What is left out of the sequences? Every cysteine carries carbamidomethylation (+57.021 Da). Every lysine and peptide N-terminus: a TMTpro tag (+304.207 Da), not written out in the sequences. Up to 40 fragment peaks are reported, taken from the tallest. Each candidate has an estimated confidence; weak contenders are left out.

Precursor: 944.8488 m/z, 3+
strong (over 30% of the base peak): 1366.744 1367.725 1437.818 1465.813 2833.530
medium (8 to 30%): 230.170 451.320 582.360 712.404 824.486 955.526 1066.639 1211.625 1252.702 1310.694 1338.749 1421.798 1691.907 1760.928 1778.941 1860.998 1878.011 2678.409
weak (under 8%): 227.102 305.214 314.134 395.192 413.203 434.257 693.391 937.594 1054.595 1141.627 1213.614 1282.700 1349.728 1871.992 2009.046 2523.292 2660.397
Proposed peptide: EKAEGENVPESVMLEMK (99%)
PTMs: only the fixed ones
Theoretical neutral mass: 2831.5231 Da
Precursor mass error: +0.5 ppm
Explained intensity: 76%
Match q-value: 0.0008
Explained peaks: int PE 227.102, tag ion 305.214, int PES 314.134, int VPES 413.203, b1 434.257, y1 451.320, y2 582.360, y3-H2O 693.391, y4 824.486, b3 937.594, y5 955.526, y6 1054.595, b4 1066.639, y7 1141.627, b6 1252.702, a7 1338.749, b7-NH3 1349.728, b7 1366.744, y9 1367.725, a8 1437.818, b8 1465.813, b10 1691.907, b11-H2O 1760.928, b11 1778.941, b12-NH3 1860.998, b12 1878.011, b13 2009.046

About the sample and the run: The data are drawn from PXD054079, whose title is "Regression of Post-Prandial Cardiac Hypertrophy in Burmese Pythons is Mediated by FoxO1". The origin of the sample is Python bivittatus. Experimental condition: material: heart ventricle tissue; mixed: pooled feeding timepoints (TMT multiplex). Cleavage enzyme: trypsin. Instrument: Q Exactive HF-X. Fragment peaks have been charge-reduced to 1+ wherever their charge could be determined.